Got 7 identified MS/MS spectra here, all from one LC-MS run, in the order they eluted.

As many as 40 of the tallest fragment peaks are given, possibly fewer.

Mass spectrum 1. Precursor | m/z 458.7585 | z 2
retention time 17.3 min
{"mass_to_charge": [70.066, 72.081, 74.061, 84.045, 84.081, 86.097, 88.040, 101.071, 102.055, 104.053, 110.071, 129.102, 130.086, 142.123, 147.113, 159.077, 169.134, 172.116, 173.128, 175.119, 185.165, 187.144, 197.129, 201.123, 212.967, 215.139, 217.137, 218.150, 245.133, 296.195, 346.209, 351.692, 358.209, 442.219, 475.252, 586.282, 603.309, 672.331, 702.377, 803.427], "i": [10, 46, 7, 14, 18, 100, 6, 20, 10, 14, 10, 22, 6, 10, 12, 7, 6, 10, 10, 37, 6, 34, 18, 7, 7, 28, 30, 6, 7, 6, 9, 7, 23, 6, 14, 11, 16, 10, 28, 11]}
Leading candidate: LTVQEGAAK 99%
Modified residues: none
Theoretical neutral mass: 915.5025 Da
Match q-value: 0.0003
Species: Bos taurus
Neutral mass: 915.502 Da
Annotated peaks: {"72.081": "imm. V", "74.061": "imm. T", "84.045": "imm. E-H2O", "84.081": "imm. K-NH3", "86.097": "imm. L/I", "101.071": "imm. Q", "102.055": "imm. E", "129.102": "y1-H2O", "130.086": "y1-NH3", "147.113": "y1", "187.144": "a2", "197.129": "b2-H2O", "201.123": "y2-NH3", "215.139": "b2", "218.150": "y2", "296.195": "b3-H2O", "346.209": "y4", "351.692": "y7++", "475.252": "y5", "586.282": "y6-NH3", "603.309": "y6", "702.377": "y7", "803.427": "y8"}

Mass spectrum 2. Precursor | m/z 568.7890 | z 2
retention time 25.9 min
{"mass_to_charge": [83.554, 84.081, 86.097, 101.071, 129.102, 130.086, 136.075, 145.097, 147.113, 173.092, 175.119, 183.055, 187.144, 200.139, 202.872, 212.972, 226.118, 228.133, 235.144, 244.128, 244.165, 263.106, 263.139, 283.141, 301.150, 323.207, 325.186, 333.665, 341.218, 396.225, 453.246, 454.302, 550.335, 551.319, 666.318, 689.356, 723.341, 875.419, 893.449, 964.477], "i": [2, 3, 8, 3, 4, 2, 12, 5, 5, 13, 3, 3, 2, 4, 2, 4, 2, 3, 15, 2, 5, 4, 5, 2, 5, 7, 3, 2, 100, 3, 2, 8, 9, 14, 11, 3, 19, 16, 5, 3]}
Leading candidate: TAAGLGPSYSGR 99%
Modified residues: none
Theoretical neutral mass: 1135.5622 Da
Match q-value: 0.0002
Species: Bos taurus
Neutral mass: 1135.563 Da
Annotated peaks: {"86.097": "imm. L/I", "136.075": "imm. Y", "145.097": "a2", "173.092": "b2", "175.119": "y1", "226.118": "b3-H2O", "228.133": "GLG internal", "244.128": "b3", "283.141": "b4-H2O", "301.150": "b4", "325.186": "GLGP internal", "333.665": "y6++", "396.225": "b5-H2O", "453.246": "b6-H2O", "666.318": "y6", "723.341": "y7", "893.449": "y9", "964.477": "y10"}

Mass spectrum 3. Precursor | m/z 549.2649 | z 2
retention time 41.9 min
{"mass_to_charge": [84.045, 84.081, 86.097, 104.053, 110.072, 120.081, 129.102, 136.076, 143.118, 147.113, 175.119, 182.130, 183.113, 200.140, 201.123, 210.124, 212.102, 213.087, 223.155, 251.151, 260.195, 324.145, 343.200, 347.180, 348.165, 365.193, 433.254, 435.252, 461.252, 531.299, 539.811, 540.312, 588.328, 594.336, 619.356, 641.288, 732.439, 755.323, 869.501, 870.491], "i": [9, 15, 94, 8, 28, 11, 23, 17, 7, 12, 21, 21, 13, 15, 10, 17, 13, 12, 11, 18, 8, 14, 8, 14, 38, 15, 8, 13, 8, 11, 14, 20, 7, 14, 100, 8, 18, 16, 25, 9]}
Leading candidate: HWIGM(ox)NPNL 90%
Modified residues: oxidation on M5
Theoretical neutral mass: 1096.5124 Da
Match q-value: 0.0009
Species: Bos taurus
Neutral mass: 1096.515 Da
Annotated peaks: {"86.097": "imm. L/I", "104.053": "imm. M", "110.072": "imm. H", "324.145": "b2", "343.200": "y3", "641.288": "b5", "755.323": "b6"}

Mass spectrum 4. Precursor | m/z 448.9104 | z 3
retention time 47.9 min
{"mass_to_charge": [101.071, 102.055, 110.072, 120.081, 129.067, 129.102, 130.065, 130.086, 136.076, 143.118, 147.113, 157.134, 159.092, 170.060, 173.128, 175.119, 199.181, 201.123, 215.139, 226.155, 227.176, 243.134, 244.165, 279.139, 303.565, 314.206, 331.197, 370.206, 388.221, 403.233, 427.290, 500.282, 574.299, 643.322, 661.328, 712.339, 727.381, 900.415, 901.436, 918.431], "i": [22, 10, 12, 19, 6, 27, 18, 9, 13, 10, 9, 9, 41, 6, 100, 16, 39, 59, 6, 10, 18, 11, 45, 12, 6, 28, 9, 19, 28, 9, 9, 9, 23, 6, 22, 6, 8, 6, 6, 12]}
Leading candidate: TVIIEQSWGSPK 99%
Modified residues: none
Theoretical neutral mass: 1343.7085 Da
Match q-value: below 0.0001
Species: Bos taurus
Neutral mass: 1343.709 Da
Annotated peaks: {"101.071": "imm. Q", "102.055": "imm. E", "129.102": "y1-H2O", "130.086": "y1-NH3", "147.113": "y1", "159.092": "imm. W", "173.128": "a2", "199.181": "II-CO internal", "201.123": "b2", "215.139": "IE-CO internal", "226.155": "y2-H2O", "227.176": "II internal", "243.134": "IE internal", "244.165": "y2", "279.139": "y5-NH3++", "314.206": "b3", "331.197": "y3", "370.206": "y4-H2O", "388.221": "y4", "427.290": "b4", "574.299": "y5", "643.322": "y6-H2O", "661.328": "y6", "900.415": "y8-H2O", "918.431": "y8"}

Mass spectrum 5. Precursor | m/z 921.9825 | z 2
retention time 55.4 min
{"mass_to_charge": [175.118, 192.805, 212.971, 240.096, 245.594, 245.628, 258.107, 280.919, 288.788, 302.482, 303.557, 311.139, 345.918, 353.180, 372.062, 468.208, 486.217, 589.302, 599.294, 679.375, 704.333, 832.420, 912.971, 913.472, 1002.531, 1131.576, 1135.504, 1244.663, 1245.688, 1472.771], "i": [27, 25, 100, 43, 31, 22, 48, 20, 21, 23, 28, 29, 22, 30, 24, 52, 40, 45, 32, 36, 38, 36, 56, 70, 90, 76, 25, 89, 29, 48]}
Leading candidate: EQIDIIEGIKDSQAQR 99%
Modified residues: none
Theoretical neutral mass: 1841.9483 Da
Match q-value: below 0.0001
Neutral mass: 1841.950 Da
Annotated peaks: {"175.118": "y1", "240.096": "b2-H2O", "258.107": "b2", "353.180": "b3-H2O", "468.208": "b4-H2O", "486.217": "b4", "589.302": "y5", "599.294": "b5", "679.375": "y12++", "704.333": "y6", "832.420": "y7", "912.971": "precursor-H2O++", "913.472": "precursor-NH3++", "1002.531": "y9", "1131.576": "y10", "1244.663": "y11", "1472.771": "y13"}

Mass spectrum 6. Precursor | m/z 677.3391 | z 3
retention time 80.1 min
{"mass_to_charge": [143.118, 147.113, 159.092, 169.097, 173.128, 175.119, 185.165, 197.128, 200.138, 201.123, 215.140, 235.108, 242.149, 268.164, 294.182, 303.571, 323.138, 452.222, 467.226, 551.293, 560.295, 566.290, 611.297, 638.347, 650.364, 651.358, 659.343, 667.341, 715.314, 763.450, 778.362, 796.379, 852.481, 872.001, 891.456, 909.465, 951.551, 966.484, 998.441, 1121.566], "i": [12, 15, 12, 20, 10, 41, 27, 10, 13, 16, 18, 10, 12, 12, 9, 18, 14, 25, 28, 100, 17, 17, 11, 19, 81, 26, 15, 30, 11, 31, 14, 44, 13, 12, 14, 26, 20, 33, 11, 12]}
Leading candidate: VWVM(ox)YTLDGGELVVNYR 90%
Modified residues: oxidation on M4
Theoretical neutral mass: 2028.9979 Da
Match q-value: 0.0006
Species: Bos taurus
Neutral mass: 2028.995 Da
Annotated peaks: {"159.092": "imm. W", "175.119": "y1", "197.128": "TL-H2O internal", "215.140": "TL internal", "452.222": "y3", "551.293": "y4", "650.364": "y5", "659.343": "y12-H2O++", "763.450": "y6", "778.362": "b6-H2O", "796.379": "b6", "891.456": "b7-H2O", "909.465": "b7", "1121.566": "y10"}

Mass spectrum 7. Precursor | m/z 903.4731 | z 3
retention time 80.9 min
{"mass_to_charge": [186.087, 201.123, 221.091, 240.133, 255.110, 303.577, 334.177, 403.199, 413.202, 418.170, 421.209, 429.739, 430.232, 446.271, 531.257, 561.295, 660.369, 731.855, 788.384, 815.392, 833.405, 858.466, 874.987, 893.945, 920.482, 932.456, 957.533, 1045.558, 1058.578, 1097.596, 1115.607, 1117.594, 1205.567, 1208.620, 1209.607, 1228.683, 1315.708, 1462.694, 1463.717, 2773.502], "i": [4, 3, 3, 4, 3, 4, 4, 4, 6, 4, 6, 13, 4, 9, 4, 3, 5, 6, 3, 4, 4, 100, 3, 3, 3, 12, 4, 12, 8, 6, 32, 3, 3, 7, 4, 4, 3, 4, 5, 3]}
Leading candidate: YGISPDSIVLYGQSIGTVPTVDLASR 99%
Modified residues: none
Theoretical neutral mass: 2707.4069 Da
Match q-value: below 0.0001
Species: Bos taurus
Neutral mass: 2707.397 Da
Annotated peaks: {"186.087": "GQ internal", "201.123": "IS internal", "221.091": "b2", "334.177": "b3", "403.199": "b4-H2O", "413.202": "ISPD internal", "421.209": "b4", "429.739": "y8++", "446.271": "y4", "561.295": "y5", "660.369": "y6", "815.392": "b8-H2O", "833.405": "b8", "858.466": "y8", "932.456": "b9", "957.533": "y9", "1045.558": "b10", "1058.578": "y10", "1097.596": "y11-H2O", "1115.607": "y11", "1208.620": "b11", "1228.683": "y12", "1315.708": "y13", "1462.694": "b14-H2O", "1463.717": "b14-NH3"}

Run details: Organism(s): Bos taurus. The study asks why Holstein dairy cows with high milk urea concentrations have lower renal clearance of urea, uric acid and creatinine. It compares renal clearance and the kidney cortex and medulla proteome of 9 high-milk-urea cows with 9 low-milk-urea cows kept on the same diet. Conditions of this sample: strain: German Holstein; material: kidney cortex and medulla; medium: total mixed ration, 15% crude protein. Digest: trypsin. The experiment used Q Exactive HF as its mass spectrometer.